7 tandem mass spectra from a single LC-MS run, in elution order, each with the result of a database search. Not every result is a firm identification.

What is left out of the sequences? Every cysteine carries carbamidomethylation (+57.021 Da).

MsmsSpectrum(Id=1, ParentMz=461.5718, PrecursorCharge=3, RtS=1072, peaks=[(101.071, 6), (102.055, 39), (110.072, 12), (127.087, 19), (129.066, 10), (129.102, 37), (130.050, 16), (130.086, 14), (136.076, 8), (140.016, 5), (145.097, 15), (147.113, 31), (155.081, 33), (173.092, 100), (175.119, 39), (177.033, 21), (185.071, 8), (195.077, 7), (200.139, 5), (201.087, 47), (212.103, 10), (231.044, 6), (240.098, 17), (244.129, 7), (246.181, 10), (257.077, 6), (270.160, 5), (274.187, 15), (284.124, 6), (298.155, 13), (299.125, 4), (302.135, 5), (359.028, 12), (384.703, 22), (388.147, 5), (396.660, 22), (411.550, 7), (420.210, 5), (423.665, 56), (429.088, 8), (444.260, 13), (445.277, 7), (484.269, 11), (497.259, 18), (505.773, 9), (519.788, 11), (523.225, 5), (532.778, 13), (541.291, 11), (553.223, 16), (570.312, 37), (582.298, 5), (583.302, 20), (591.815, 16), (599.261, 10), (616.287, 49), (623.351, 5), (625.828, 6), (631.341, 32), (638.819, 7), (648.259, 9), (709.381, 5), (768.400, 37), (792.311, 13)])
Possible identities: {"AETAAK(+43.01)HGEAQVK": "75%", "(+43.01)-AETAAKHGEAQVK": "20%"}
Localization is not certain.
Assignments, assuming the first: 101.071: imm Q, 102.055: imm E, 110.072: imm H, 129.102: y1-H2O, 130.086: y1-NH3, 147.113: y1, 173.092: a2, 201.087: b2, 244.129: internal TAA, 246.181: y2, 284.124: b3-H2O, 302.135: b3, 384.703: y7(2+), 445.277: y4, 497.259: y9-NH3(2+), 505.773: y9(2+), 532.778: y10-NH3(2+), 541.291: y10(2+), 583.302: y11-NH3(2+), 591.815: y11(2+), 631.341: y6, 768.400: y7

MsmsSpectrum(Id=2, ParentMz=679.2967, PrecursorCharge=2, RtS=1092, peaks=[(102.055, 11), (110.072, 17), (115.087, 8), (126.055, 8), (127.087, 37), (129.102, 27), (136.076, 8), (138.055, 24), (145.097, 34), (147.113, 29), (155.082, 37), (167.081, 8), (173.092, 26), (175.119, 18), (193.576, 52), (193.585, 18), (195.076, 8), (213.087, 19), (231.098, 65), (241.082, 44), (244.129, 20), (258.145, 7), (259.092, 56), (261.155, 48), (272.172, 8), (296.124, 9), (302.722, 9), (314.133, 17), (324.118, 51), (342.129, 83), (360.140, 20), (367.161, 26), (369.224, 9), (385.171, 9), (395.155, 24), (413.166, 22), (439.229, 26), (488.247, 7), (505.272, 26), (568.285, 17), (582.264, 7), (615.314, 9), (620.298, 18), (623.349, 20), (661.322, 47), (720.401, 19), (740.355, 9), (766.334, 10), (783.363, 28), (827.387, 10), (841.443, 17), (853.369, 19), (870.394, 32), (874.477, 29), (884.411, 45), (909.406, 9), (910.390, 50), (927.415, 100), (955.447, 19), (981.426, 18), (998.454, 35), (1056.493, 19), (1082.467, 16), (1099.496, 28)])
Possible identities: {"EETAGSYDSRN(+0.98)K": "98%"}
Assignments: 102.055: a1, 129.102: y1-H2O, 136.076: imm Y, 145.097: internal TA-CO, 147.113: y1, 155.082: internal TA-H2O, 173.092: internal TA, 231.098: a2, 241.082: b2-H2O, 244.129: y2-H2O, 259.092: b2, 342.129: b3-H2O, 360.140: b3, 413.166: b4-H2O, 488.247: y4-NH3, 505.272: y4, 620.298: y5, 766.334: y6-NH3, 783.363: y6, 853.369: y7-NH3, 870.394: y7, 909.406: y8-H2O, 910.390: y8-NH3, 927.415: y8, 981.426: y9-NH3, 998.454: y9, 1082.467: y10-NH3, 1099.496: y10

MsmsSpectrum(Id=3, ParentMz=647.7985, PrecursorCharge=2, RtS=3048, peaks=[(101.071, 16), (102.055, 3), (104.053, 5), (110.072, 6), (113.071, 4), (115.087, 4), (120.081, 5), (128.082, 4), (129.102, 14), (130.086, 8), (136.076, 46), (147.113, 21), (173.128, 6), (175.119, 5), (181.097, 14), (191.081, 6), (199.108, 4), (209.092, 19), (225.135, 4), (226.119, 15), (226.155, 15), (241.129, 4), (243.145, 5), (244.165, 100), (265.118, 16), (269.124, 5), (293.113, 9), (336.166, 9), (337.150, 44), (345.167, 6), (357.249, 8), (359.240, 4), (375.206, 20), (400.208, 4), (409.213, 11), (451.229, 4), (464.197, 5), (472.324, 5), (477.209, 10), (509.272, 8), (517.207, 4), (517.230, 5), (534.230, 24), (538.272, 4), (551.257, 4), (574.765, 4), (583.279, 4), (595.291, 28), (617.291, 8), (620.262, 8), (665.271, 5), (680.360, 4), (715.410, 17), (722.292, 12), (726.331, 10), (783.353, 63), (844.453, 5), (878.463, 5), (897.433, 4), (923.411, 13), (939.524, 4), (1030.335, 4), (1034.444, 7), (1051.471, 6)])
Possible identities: {"EPQR(+0.98)GMGYMPK": "99%"}
Assignments: 101.071: imm Q, 102.055: a1, 104.053: imm M, 129.102: y1-H2O, 130.086: y1-NH3, 136.076: imm Y, 147.113: y1, 199.108: a2, 209.092: b2-H2O, 226.119: internal PQ, 226.155: y2-H2O, 244.165: y2, 337.150: b3-H2O, 375.206: y3, 538.272: y4, 551.257: b5-H2O, 574.765: y10-NH3(2+), 583.279: y10(2+), 595.291: y5, 726.331: y6, 783.353: y7, 923.411: y8-NH3, 1051.471: y9-NH3

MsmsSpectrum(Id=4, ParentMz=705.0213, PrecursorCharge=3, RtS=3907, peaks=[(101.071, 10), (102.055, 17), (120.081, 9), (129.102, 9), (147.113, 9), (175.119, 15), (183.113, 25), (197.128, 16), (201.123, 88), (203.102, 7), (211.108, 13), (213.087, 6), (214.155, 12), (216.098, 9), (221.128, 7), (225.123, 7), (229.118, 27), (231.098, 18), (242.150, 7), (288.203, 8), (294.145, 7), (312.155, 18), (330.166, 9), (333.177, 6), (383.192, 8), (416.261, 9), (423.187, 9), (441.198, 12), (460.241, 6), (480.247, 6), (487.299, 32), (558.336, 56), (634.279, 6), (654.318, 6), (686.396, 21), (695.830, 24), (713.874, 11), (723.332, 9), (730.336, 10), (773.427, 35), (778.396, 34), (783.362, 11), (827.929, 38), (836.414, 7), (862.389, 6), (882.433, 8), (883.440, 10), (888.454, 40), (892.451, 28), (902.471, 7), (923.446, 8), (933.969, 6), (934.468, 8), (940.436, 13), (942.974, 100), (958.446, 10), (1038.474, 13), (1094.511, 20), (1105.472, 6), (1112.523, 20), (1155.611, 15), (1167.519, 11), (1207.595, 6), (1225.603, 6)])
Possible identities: {"EVTQ(+0.98)VERDPGLDSQAAQLR": "99%"}
Assignments: 101.071: imm Q, 102.055: a1, 175.119: y1, 201.123: a2, 203.102: internal TQ(+0.98)-CO, 211.108: b2-H2O, 213.087: internal DP, 214.155: internal QL-CO, 216.098: internal SQ, 229.118: b2, 231.098: internal TQ(+0.98), 242.150: internal QL, 288.203: y2, 312.155: b3-H2O, 330.166: b3, 383.192: internal DPGL, 416.261: y3, 441.198: b4-H2O, 487.299: y4, 558.336: y5, 686.396: y6, 713.874: y13(2+), 773.427: y7, 778.396: y14(2+), 827.929: y15(2+), 883.440: y16-H2O(2+), 888.454: y8, 892.451: y16(2+), 933.969: y17-H2O(2+), 934.468: y17-NH3(2+), 940.436: b8-H2O, 942.974: y17(2+), 958.446: b8, 1038.474: b9-NH3, 1094.511: b10-H2O, 1112.523: b10, 1155.611: y11, 1207.595: b11-H2O, 1225.603: b11

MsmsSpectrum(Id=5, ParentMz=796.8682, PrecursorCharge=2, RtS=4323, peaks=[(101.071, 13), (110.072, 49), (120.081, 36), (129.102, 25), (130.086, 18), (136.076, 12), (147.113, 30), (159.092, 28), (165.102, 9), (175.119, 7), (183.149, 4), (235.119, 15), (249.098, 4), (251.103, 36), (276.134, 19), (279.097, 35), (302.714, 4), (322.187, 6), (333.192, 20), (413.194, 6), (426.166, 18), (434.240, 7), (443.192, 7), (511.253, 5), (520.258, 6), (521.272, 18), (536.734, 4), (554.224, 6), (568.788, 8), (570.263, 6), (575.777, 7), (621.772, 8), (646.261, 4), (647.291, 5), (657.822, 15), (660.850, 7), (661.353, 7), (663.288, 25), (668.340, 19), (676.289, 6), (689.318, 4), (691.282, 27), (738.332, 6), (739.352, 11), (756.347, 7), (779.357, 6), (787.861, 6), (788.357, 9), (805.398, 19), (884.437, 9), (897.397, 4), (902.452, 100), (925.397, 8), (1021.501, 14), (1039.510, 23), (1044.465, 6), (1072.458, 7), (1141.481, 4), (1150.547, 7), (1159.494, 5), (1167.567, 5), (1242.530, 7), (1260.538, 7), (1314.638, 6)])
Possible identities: {"DYFQHPHFSTWK": "99%"}
Assignments: 101.071: imm Q, 110.072: imm H, 120.081: imm F, 129.102: y1-H2O, 130.086: y1-NH3, 136.076: imm Y, 147.113: y1, 159.092: imm W, 235.119: internal HP, 251.103: a2, 276.134: internal FQ, 279.097: b2, 333.192: y2, 413.194: internal FQH, 426.166: b3, 434.240: y3, 511.253: y8-H2O(2+), 520.258: y8(2+), 521.272: y4, 536.734: b8(2+), 554.224: b4, 570.263: internal PHFST, 575.777: y9-NH3(2+), 621.772: b10-H2O(2+), 657.822: y10(2+), 663.288: a5, 668.340: y5, 691.282: b5, 739.352: y11(2+), 756.347: internal PHFSTW, 787.861: parent-H2O(2+), 788.357: parent-NH3(2+), 805.398: y6, 884.437: y7-H2O, 897.397: a7, 902.452: y7, 925.397: b7, 1021.501: y8-H2O, 1039.510: y8, 1044.465: a8, 1072.458: b8, 1141.481: b9-H2O, 1150.547: y9-NH3, 1159.494: b9, 1167.567: y9, 1242.530: b10-H2O, 1260.538: b10, 1314.638: y10

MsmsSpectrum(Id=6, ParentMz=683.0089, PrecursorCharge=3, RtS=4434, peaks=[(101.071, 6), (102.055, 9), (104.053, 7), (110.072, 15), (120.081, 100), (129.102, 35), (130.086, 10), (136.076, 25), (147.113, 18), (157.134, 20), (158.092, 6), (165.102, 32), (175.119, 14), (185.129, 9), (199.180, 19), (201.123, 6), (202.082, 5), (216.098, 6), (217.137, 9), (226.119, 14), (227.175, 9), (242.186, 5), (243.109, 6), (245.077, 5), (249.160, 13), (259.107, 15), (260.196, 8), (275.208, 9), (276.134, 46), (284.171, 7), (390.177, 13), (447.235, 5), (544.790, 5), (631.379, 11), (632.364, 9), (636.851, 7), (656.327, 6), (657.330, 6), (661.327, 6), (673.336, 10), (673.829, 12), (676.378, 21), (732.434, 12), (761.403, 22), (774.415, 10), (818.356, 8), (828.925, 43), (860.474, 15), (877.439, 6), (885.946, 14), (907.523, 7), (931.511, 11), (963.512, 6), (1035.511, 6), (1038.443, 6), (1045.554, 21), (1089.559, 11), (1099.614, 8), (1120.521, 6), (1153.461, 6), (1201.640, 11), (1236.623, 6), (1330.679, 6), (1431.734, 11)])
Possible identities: {"FQNPQTEGVNAVEDEIKK selected as M+1": "90%"}
Assignments: 101.071: imm Q, 102.055: imm E, 120.081: imm F, 129.102: y1-H2O, 130.086: y1-NH3, 147.113: y1, 226.119: internal PQ, 242.186: internal IK, 243.109: internal QN, 245.077: internal ED, 259.107: b2-NH3, 275.208: y2, 276.134: b2, 390.177: b3, 632.364: y5, 657.330: y12-NH3(2+), 761.403: y6, 828.925: y15(2+), 860.474: y7, 877.439: y16-NH3(2+), 885.946: y16(2+), 931.511: y8, 1045.554: y9, 1201.640: y11, 1330.679: y12, 1431.734: y13

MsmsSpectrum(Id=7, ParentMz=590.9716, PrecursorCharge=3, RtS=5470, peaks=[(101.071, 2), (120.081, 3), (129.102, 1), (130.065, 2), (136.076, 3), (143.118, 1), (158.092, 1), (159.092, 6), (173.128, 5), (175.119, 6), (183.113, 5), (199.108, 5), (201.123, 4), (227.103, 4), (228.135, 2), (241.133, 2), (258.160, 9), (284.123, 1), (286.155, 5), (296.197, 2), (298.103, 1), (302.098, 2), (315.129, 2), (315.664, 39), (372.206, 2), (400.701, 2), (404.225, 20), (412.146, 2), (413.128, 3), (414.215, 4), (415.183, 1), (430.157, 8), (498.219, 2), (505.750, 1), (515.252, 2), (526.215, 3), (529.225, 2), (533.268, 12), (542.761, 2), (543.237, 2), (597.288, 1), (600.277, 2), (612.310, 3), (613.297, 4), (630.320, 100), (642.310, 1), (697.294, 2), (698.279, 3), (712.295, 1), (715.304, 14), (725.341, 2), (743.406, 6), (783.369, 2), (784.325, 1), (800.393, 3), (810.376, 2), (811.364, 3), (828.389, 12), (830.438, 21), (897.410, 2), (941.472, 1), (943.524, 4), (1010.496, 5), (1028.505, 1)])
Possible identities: {"WVQGEDILSLPEGTAR": "99%"}
Assignments: 101.071: imm Q, 158.092: y1-NH3, 159.092: imm W, 173.128: internal LS-CO, 175.119: y1, 183.113: internal LS-H2O, 199.108: internal PE-CO, 201.123: internal LS, 227.103: internal PE, 228.135: internal VQ, 258.160: a2, 284.123: internal PEG, 286.155: b2, 302.098: internal GED, 315.129: internal QGE, 315.664: y6(2+), 372.206: y7(2+), 404.225: y4, 414.215: b3, 415.183: internal GEDI, 430.157: internal QGED, 515.252: y5-H2O, 533.268: y5, 600.277: b5, 612.310: y6-H2O, 613.297: y6-NH3, 630.320: y6, 697.294: b6-H2O, 698.279: b6-NH3, 715.304: b6, 743.406: y7, 800.393: a7, 810.376: b7-H2O, 811.364: b7-NH3, 828.389: b7, 830.438: y8, 941.472: b8, 943.524: y9, 1010.496: b9-H2O, 1028.505: b9

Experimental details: Species sampled: Homo sapiens. Sample conditions: material: saliva; clinical group: healthy; fraction: 7. Cleavage enzyme: trypsin. The technique used to fragment the peptides was HCD.